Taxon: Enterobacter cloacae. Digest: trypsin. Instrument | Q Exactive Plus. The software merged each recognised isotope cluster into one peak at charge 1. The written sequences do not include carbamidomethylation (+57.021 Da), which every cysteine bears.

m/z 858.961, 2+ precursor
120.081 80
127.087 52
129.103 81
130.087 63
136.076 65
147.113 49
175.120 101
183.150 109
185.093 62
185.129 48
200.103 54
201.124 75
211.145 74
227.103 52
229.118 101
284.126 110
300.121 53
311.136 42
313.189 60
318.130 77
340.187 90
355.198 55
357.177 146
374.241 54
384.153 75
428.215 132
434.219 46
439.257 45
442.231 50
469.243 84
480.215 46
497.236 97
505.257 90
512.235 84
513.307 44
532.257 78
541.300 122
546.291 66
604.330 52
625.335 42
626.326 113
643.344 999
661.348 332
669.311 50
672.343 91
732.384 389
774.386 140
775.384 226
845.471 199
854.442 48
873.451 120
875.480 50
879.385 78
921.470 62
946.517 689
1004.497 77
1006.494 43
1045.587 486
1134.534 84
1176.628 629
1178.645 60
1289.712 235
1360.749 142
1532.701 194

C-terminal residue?
Residue: arginine (R).

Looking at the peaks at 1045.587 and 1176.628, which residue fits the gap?
A residue mass of 131.040, that of methionine (M), matches the observed gap of 131.041.

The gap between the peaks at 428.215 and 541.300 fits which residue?
Observed difference: 113.085. Matching residue: leucine or isoleucine (L/I). Residue mass: 113.084.

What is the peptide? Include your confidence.
VEQALMVTIAGVAAGMR
Match probability: 99%
Other possibilities: -

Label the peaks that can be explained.
| m/z | ion |
|---|---|
| 175.120 | y1 |
| 185.129 | int. AL |
| 200.103 | int. QA |
| 201.124 | a2 |
| 229.118 | b2 |
| 313.189 | int. QAL |
| 357.177 | b3 |
| 428.215 | b4 |
| 434.219 | y4 |
| 442.231 | int. EQAL |
| 505.257 | y5 |
| 513.307 | a5 |
| 541.300 | b5 |
| 604.330 | y6 |
| 661.348 | y7 |
| 672.343 | b6 |
| 732.384 | y8 |
| 845.471 | y9 |
| 854.442 | b8-H2O |
| 946.517 | y10 |
| 1045.587 | y11 |
| 1176.628 | y12 |
| 1289.712 | y13 |
| 1360.749 | y14 |

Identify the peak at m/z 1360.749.
The ion y14 gives the peak at m/z 1360.749; it corresponds to the last 14 residues (ALMVTIAGVAAGMR), charge 1+.

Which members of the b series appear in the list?
b2, b3, b4, b5 and b6.

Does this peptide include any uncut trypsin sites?
No missed sites.

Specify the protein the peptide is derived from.
Phosphoenolpyruvate carboxylase (ppc, A0AAW6NL08), residues 864 to 880; number of other genes with the same peptide: 1.